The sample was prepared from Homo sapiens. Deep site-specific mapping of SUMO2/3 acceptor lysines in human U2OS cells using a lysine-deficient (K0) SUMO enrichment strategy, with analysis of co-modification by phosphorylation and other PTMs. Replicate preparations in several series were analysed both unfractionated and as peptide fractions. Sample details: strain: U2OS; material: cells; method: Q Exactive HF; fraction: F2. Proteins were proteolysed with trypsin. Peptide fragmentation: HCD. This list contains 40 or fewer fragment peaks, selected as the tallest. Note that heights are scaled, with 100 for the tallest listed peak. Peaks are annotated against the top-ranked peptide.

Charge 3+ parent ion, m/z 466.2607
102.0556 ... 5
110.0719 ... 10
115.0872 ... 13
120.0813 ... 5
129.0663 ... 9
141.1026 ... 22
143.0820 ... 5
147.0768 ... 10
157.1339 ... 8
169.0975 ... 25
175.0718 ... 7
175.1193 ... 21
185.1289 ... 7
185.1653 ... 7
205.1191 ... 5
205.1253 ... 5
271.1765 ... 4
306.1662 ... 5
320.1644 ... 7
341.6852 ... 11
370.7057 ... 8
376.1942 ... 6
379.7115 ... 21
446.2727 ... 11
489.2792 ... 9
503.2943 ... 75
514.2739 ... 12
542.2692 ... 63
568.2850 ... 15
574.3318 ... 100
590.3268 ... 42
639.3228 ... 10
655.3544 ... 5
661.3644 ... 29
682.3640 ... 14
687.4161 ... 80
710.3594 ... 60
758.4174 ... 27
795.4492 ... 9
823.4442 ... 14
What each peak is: y1 (175.12) | y4 (446.27) | y5 (503.29) | y6 (574.33) | y7 (687.42) | b2 (143.08) | b5 (542.27) | b6 (639.32) | b6^2 (320.16) | b7 (710.36) | b8 (823.44) | y2-NH3 (271.18) | a2 (115.09) | a5 (514.27) | a7 (682.36) | a8 (795.45) | internal-AG (129.07) | internal-PA-CO (141.10) | internal-AL-CO (157.13) | internal-PA (169.10) | internal-AL (185.13) | imm(E) (102.06)
Rank 1: AAERNPALAGSAIR (prob. 0.99)
Mods: none
Molecular formula: C58H101N21O19
Calculated mass: 1395.7583 Da
Mass error: +1.4 ppm
From protein: Paternally-expressed gene 3 protein (PEG3, Q9GZU2)
Neutral mass: 1395.760 Da